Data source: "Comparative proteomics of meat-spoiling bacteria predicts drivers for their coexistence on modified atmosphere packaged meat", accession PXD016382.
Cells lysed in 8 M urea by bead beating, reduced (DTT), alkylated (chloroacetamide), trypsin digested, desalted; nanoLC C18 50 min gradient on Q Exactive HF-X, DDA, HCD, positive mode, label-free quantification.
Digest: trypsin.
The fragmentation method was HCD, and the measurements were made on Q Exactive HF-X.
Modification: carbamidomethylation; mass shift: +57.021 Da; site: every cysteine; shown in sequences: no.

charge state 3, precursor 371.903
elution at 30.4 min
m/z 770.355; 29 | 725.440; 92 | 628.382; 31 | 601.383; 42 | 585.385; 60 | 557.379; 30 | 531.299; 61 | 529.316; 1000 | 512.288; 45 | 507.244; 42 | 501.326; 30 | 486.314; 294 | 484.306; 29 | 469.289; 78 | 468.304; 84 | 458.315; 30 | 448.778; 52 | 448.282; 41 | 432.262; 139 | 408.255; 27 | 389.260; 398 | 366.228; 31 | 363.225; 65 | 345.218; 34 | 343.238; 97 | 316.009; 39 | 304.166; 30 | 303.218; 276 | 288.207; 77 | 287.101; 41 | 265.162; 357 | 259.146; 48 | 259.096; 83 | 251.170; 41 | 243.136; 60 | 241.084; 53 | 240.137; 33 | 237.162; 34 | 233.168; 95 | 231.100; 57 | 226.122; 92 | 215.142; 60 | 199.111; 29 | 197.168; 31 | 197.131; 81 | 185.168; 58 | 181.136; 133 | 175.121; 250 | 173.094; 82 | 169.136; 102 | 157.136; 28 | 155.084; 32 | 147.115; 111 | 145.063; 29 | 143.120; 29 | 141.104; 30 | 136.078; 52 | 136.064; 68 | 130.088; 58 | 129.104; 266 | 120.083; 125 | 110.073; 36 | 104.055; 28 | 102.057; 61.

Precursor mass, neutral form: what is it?
Subtract 1.00728 from the m/z and multiply the result by 3: 1112.687 Da.

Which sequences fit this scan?
1. KFIPVPEKR - very strong

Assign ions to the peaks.
102.057: imm(E)
120.083: imm(F)
169.136: PV-CO internal
175.121: y1
197.131: PV internal
259.146: b2-NH3
265.162: y4^2+
303.218: y2
363.225: y6^2+
366.228: precursor-NH3^3+
389.260: b3
432.262: y3
458.315: a4
468.304: b4-H2O
469.289: b4-NH3
486.314: b4
512.288: y4-NH3
529.316: y4
585.385: b5
628.382: y5
725.440: y6